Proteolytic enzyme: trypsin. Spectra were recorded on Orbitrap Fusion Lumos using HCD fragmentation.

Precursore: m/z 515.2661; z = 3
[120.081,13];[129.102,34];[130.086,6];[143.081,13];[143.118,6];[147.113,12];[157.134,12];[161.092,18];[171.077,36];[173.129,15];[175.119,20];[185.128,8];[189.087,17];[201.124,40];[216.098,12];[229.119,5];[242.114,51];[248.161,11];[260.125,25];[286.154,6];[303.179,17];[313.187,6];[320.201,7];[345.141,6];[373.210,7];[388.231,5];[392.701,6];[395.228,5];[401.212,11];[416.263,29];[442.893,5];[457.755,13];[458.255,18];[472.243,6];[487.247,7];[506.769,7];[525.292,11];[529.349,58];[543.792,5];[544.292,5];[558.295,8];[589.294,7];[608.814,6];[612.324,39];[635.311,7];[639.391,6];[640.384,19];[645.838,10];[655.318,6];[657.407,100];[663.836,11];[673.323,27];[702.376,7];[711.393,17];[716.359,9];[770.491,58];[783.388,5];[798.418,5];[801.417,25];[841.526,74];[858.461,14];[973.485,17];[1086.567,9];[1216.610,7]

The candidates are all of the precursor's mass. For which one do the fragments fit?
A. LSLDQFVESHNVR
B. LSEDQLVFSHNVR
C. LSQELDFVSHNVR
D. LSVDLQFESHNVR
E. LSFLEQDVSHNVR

Select C (LSQELDFVSHNVR).

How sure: 99%
Peak labels:
Imm-F: 120.08
a2: 173.13
y1: 175.12
b2: 201.12
internal-SQE: 345.14
y3: 388.23
y8²⁺: 487.25
y4: 525.29
y9²⁺: 543.79
y9²⁺ 13C: 544.29
y5: 612.32
y6: 711.39
y7: 858.46
y8: 973.49
y9: 1086.57
Likely also present: DLKDYFTK (2+, m/z 515.27): y1 147.11, b2 229.12, y2 248.16, y3 395.23, b4 472.24, y4 558.30, y5 673.32, y6 801.42